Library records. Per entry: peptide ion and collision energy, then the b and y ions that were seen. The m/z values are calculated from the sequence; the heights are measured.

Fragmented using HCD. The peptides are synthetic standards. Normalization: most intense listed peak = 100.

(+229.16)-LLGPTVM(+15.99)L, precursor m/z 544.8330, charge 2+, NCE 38
132.102 4 y1
279.137 55 y2
343.254 38 b1
378.206 4 y3
456.338 44 b2
513.360 77 b3
610.413 4 b4
711.460 100 b5
810.529 41 b6
957.564 2 b7

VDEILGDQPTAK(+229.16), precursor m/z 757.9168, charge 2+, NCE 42
215.103 100 b2
344.145 76 b3
376.276 59 y1
447.313 36 y2
457.229 6 b4
548.361 22 y3
645.413 81 y4
773.472 5 y5
888.499 3 y6
945.520 12 y7
1058.604 3 y8

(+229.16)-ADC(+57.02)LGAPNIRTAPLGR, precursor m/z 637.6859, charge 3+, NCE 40
175.119 100 y1
221.642 2 y4++
232.140 7 y2
257.161 7 y5++
301.207 14 b1
345.224 1 y3
385.735 2 y7++
416.234 34 b2
442.277 28 y4
513.314 14 y5
547.825 8 y10++
576.265 43 b3
583.344 4 y11++
611.854 10 y12++
614.362 30 y6
649.348 7 b10++
668.396 7 y13++
689.349 14 b4
735.390 12 b12++
746.370 57 b5
748.412 39 y14++
783.917 4 b13++
817.408 42 b6
840.459 6 b14++
868.969 14 b15++
1028.503 8 b8
1094.643 2 y10
1141.587 2 b9

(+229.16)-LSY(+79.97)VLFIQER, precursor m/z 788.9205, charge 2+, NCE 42
175.119 100 y1
304.162 19 y2
343.254 52 b1
430.286 33 b2
432.220 28 y3
545.304 22 y4
673.316 36 b3
772.384 65 b4
885.468 59 b5
904.525 9 y7
1032.537 23 b6
1145.621 4 b7
1147.555 3 y8
1234.587 12 y9

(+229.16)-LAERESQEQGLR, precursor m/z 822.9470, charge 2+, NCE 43
175.119 100 y1
288.203 7 y2
343.254 50 b1
345.224 16 y3
414.291 32 b2
458.258 3 b6++
473.283 47 y4
522.288 5 b7++
543.334 33 b3
551.784 15 y9++
586.809 16 b8++
602.326 8 y5
616.305 2 y10++
650.838 20 b9++
651.823 4 y11++
679.349 21 b10++
699.435 7 b4
730.384 7 y6
735.891 14 b11++
817.416 27 y7
828.478 4 b5
915.510 7 b6
946.459 18 y8
1043.568 4 b7
1102.560 3 y9
1172.611 10 b8
1300.669 3 b9
1357.691 5 b10
1470.775 10 b11

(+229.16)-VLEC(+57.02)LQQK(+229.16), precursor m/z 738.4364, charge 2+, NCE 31
329.239 100 b1
376.276 50 y1
442.323 50 b2
453.257 1 y5++
504.334 39 y2
571.365 51 b3
574.321 3 y7++
632.393 39 y3
731.396 30 b4
745.477 21 y4
844.480 26 b5
905.508 46 y5
972.539 25 b6
1034.550 37 y6
1100.597 19 b7
1147.634 73 y7